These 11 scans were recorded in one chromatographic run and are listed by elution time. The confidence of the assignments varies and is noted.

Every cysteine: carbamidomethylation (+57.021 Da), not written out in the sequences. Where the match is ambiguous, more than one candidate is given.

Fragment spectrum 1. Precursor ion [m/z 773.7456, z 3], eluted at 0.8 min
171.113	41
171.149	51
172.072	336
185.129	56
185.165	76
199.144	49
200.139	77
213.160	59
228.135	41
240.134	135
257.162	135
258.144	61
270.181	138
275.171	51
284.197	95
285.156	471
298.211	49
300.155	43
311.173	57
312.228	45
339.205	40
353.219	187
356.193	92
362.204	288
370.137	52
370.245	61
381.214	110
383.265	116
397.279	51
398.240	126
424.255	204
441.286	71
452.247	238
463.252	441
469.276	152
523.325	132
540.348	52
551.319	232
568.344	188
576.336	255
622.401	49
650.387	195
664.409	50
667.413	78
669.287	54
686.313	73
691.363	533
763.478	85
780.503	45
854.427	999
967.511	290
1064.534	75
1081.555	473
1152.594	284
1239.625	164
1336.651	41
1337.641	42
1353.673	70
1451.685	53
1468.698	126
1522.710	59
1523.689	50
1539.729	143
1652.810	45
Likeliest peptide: GNLLAVVLADNSANLYDITSQK (prob. 0.98)
Bonds covered: 19 of 21
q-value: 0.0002
Source protein: Plasminogen-binding protein PgbB (pgbB, O25534)
Taxon: Helicobacter pylori
Peaks accounted for:
- 171.113: internal AV
- 171.149: internal VV-CO
- 172.072: b2
- 185.129: internal LA
- 185.165: internal VL-CO
- 199.144: internal VV
- 200.139: internal NL-CO
- 213.160: internal VL
- 228.135: internal NL
- 257.162: a3
- 258.144: y2-NH3
- 270.181: internal AVV
- 275.171: y2
- 284.197: internal LAV
- 285.156: b3
- 298.211: internal LLA
- 300.155: internal LAD
- 312.228: internal VVL
- 362.204: y3
- 370.245: a4
- 381.214: b4-NH3
- 383.265: internal LAVV
- 397.279: internal LLAV
- 398.240: b4
- 452.247: b5-NH3
- 463.252: y4
- 469.276: b5
- 540.348: a6
- 551.319: b6-NH3
- 568.344: b6
- 576.336: y5
- 650.387: b7-NH3
- 667.413: b7
- 691.363: y6
- 763.478: b8-NH3
- 780.503: b8
- 854.427: y7
- 967.511: y8
- 1064.534: y9-NH3
- 1081.555: y9
- 1152.594: y10
- 1239.625: y11
- 1336.651: y12-NH3
- 1353.673: y12
- 1468.698: y13
- 1522.710: y14-NH3
- 1539.729: y14
- 1652.810: y15

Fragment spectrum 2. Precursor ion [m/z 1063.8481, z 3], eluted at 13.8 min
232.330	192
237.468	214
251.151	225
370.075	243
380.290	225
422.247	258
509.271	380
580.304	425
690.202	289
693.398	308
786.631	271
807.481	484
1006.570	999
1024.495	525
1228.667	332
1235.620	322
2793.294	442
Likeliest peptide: VSSATYITGDDDKDLASTDDIEALIASFGAK (prob. 0.60)
Peaks accounted for:
- 422.247: y4
- 509.271: y5
- 580.304: y6
- 693.398: y7
- 1006.570: y10

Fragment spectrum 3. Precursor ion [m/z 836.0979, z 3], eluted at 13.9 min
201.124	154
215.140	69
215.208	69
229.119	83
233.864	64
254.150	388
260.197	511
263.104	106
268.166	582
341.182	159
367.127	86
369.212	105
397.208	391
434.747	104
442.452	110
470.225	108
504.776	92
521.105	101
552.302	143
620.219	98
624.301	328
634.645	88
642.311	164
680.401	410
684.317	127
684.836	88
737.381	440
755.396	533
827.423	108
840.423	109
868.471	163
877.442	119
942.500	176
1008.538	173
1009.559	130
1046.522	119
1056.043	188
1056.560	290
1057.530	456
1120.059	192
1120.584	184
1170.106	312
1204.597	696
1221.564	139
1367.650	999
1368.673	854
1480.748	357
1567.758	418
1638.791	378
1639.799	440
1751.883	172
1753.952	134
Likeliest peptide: PAVESGTIIASIYFDFDKYEIK (prob. 0.90)
Bonds covered: 14 of 21
Peaks accounted for:
- 201.124: internal SI
- 215.140: internal TI
- 229.119: internal VE
- 260.197: y2
- 263.104: internal FD
- 268.166: b3
- 369.212: a4
- 397.208: b4
- 552.302: y4
- 624.301: b7-H2O
- 642.311: b7
- 680.401: y5
- 684.317: y10 2+
- 737.381: b8-H2O
- 755.396: b8
- 868.471: b9
- 942.500: y7
- 1008.538: b11-H2O
- 1046.522: y18-H2O 2+
- 1057.530: y8
- 1120.059: y19 2+
- 1204.597: y9
- 1367.650: y10
- 1480.748: y11
- 1567.758: y12
- 1638.791: y13
- 1639.799: y13 isotope
- 1751.883: y14

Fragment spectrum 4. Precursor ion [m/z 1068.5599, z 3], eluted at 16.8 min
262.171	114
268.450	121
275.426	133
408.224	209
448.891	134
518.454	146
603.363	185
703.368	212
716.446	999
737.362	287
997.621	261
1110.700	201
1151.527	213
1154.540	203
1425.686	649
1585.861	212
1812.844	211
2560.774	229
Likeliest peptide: RGYIILPIALEESEIQNLDEAVNNTNFK (prob. 0.90)
Bonds covered: 7 of 27
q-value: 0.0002
Peaks accounted for:
- 408.224: y3
- 603.363: b5
- 716.446: b6
- 737.362: y6
- 997.621: b9
- 1110.700: b10
- 1151.527: y10

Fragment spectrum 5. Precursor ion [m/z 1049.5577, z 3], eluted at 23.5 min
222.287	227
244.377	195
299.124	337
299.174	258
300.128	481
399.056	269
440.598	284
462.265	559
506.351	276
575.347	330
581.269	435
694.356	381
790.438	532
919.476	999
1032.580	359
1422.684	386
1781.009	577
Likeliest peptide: LNANNALIIDKPSVNFFDQLENTITSVR (prob. 0.60)
Peaks accounted for:
- 299.174: b3
- 300.128: internal NAN
- 462.265: y4
- 575.347: y5
- 581.269: b6-NH3
- 694.356: b7-NH3
- 790.438: y7
- 919.476: y8
- 1032.580: y9

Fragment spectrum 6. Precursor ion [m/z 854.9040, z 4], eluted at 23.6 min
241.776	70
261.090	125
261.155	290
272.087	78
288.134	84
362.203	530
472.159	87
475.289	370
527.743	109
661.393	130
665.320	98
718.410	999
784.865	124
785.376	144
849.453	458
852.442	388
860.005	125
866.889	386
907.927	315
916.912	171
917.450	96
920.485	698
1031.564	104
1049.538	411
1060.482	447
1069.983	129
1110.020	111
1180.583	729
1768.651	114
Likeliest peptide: RQNEHLEM[Oxidation]IASENYTFASVMEAMGSVLTNK (prob. 0.90)
Bonds covered: 13 of 29
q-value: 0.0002
Source protein: Serine hydroxymethyltransferase (glyA, P56089)
Taxon: Helicobacter pylori
Peaks accounted for:
- 261.090: internal ME
- 261.155: y2
- 362.203: y3
- 475.289: y4
- 527.743: b8 2+
- 661.393: y6
- 665.320: b5
- 718.410: y7
- 784.865: b13 2+
- 849.453: y8
- 907.927: b15-H2O 2+
- 916.912: b15 2+
- 920.485: y9
- 1049.538: y10
- 1060.482: b18-H2O 2+
- 1110.020: b19-H2O 2+
- 1180.583: y11

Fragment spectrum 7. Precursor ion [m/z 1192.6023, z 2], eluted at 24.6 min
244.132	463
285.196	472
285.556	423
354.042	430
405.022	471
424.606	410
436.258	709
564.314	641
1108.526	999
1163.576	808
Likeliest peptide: LSVGIEHEQDLLEDLEQAFAK (prob. 0.60)
Peaks accounted for:
- 244.132: internal SVG
- 436.258: y4
- 564.314: y5
- 1108.526: b10
- 1163.576: y10

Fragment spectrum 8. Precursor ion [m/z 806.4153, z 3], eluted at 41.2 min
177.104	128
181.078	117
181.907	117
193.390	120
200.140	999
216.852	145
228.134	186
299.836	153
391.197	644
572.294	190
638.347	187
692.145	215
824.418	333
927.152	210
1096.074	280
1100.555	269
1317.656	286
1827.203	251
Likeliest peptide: NIYILGEGKEEAYIDAYSLQK (prob. 0.90)
Bonds covered: 5 of 20
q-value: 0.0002
Source protein: Bifunctional DNA-directed RNA polymerase subunit beta-beta' (rpoBC, Q9ZK23)
Taxon: Helicobacter pylori
Peaks accounted for:
- 200.140: a2
- 228.134: b2
- 391.197: b3
- 638.347: y5
- 824.418: y7
- 1100.555: y9
- 1317.656: b12

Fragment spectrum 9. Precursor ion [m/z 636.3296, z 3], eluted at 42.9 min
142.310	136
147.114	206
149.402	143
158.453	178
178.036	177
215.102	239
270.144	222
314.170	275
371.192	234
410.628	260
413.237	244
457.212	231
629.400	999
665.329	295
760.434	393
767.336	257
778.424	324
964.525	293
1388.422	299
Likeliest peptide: GVVDVVVCDGFMGNVVLK (prob. 0.90)
Bonds covered: 5 of 17
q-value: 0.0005
Source protein: Phosphate acyltransferase (plsX, O24993)
Taxon: Helicobacter pylori
Peaks accounted for:
- 147.114: y1
- 314.170: internal VVD
- 371.192: b4
- 413.237: internal VVDV
- 629.400: y6
- 760.434: y7
- 964.525: y9

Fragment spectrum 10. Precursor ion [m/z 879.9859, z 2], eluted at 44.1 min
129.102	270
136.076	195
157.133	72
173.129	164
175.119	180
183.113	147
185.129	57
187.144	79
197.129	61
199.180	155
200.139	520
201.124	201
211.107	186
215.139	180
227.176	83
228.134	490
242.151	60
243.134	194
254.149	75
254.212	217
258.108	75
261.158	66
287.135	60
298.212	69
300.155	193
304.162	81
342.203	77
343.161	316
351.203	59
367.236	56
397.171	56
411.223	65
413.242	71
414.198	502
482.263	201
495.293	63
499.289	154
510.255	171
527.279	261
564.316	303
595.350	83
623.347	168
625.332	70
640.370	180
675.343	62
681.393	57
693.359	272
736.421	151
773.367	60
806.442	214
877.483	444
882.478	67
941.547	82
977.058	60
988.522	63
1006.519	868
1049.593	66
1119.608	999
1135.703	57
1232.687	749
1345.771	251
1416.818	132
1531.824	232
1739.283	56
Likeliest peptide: NLDALLLEALEFLER (prob. 0.99)
Bonds covered: 12 of 14
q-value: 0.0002
Source protein: Uncharacterized protein HP_1429 (HP_1429, O25971)
Taxon: Helicobacter pylori
Peaks accounted for:
- 157.133: internal AL-CO
- 175.119: y1
- 185.129: internal AL
- 199.180: internal LL-CO
- 200.139: a2
- 211.107: b2-NH3
- 215.139: internal LE-CO
- 227.176: internal LL
- 228.134: b2
- 243.134: internal LE
- 261.158: internal FL
- 287.135: y2-NH3
- 298.212: internal ALL
- 300.155: internal LDA
- 304.162: y2
- 343.161: b3
- 397.171: b4-NH3
- 413.242: internal LDAL
- 414.198: b4
- 499.289: a5
- 510.255: b5-NH3
- 527.279: b5
- 564.316: y4
- 623.347: b6-NH3
- 640.370: b6
- 675.343: y5-H2O
- 693.359: y5
- 736.421: b7-NH3
- 806.442: y6
- 877.483: y7
- 988.522: y8-H2O
- 1006.519: y8
- 1049.593: b10-NH3
- 1119.608: y9
- 1232.687: y10
- 1345.771: y11
- 1416.818: y12
- 1531.824: y13

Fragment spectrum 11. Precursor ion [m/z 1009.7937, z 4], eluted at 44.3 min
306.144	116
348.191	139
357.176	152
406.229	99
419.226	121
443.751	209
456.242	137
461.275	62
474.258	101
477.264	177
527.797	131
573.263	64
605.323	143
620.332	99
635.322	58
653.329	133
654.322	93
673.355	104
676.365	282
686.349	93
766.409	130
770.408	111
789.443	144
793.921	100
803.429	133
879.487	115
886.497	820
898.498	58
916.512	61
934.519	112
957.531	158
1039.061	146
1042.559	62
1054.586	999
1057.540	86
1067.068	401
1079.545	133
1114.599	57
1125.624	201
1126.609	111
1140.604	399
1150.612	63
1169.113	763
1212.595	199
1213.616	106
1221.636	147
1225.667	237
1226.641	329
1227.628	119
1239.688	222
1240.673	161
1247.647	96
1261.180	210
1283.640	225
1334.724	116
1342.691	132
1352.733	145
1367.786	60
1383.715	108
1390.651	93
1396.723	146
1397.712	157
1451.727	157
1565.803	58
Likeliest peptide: VSTSVSFLISFALYAIGFGYFLLREEAPAPLAQAGTTK (prob. 0.99)
Bonds covered: 19 of 37
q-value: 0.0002
Source protein: Energy transducer TonB (HGK51_06410, A0ABD7CEI9)
Taxon: Helicobacter pylori
Peaks accounted for:
- 306.144: internal SFA
- 348.191: internal SFL
- 357.176: b4-H2O
- 406.229: y4
- 419.226: internal ISFA
- 443.751: y9 2+
- 456.242: b5-H2O
- 461.275: internal SFLI
- 474.258: b5
- 477.264: y5
- 527.797: y11 2+
- 605.323: y6
- 676.365: y7
- 770.408: y15 2+
- 789.443: y8
- 803.429: b8-H2O
- 886.497: y9
- 916.512: b9-H2O
- 934.519: b9
- 957.531: y10
- 1054.586: y11
- 1067.068: y20 2+
- 1125.624: y12
- 1140.604: y21 2+
- 1150.612: b11-H2O
- 1169.113: y22 2+
- 1221.636: b12-H2O
- 1225.667: y23 2+
- 1261.180: y24 2+
- 1334.724: b13-H2O
- 1342.691: y25 2+
- 1352.733: b13
- 1383.715: y14

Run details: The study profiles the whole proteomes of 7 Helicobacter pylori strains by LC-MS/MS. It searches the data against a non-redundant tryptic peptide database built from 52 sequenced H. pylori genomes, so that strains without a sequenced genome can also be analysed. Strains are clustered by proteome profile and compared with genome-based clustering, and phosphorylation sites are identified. Conditions of this sample: organism: Helicobacter pylori. Proteins were proteolysed with trypsin.